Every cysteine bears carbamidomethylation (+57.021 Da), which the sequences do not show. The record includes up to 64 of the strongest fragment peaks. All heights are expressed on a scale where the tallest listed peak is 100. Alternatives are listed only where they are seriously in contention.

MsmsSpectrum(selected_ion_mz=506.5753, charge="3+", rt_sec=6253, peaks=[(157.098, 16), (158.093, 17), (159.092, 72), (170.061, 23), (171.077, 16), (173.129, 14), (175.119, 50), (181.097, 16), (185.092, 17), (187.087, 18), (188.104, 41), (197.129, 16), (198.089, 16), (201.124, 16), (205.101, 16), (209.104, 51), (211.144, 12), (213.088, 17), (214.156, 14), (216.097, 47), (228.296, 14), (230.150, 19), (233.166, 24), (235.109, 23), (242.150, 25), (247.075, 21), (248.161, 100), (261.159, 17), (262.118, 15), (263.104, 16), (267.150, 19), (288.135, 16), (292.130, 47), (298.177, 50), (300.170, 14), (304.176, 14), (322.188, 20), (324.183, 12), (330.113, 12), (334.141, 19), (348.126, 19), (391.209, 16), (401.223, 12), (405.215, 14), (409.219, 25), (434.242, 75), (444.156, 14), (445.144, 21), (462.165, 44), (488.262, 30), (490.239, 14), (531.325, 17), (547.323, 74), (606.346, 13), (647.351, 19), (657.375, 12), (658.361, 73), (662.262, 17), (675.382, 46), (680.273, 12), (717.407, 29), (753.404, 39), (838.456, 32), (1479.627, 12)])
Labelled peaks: y(2) +TK = 248.161, y(3) +W = 434.242, y(4) +L = 547.323, y(5) +Q = 675.382, y(6) +Y = 838.456, b(2) +NT = 216.097, b(4) +MD = 462.165, b(6) +FA = 680.273, y(2)-H2O = 230.150, y(5)-H2O = 657.375, y(5)-NH3 = 658.361, b(2)-H2O = 198.089, b(3)-NH3 = 330.113, b(4)-H2O = 444.156, b(4)-NH3 = 445.144, b(6)-H2O = 662.262, a(2) = 188.104, int QL-CO = 214.156, int AY = 235.109, int QL = 242.150, int MD = 247.075, int DF = 263.104, int WT = 288.135, int YQ = 292.130, int LW = 300.170, int DFA = 334.141, int TMD = 348.126, int YQL = 405.215, immonium W = 159.092
Leading candidate: NTMDFAYQLWTK
Probability correct: 0.99
Molecular formula: C70H100N16O20S; Explained intensity: 57%; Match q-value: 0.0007; Order not shown by the fragments: N1-T2, M3-D4, F5-A6, T11-K12

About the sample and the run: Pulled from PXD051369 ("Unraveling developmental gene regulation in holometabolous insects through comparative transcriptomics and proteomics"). The sample material stems from Bombyx mori. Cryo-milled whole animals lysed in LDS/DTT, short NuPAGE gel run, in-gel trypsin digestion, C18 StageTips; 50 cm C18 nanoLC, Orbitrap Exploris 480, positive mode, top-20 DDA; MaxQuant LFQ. The sample: material: whole animal; time: egg, freshly laid (white); stage: egg. The protease used was trypsin. Measured on Orbitrap Exploris 480 (HCD).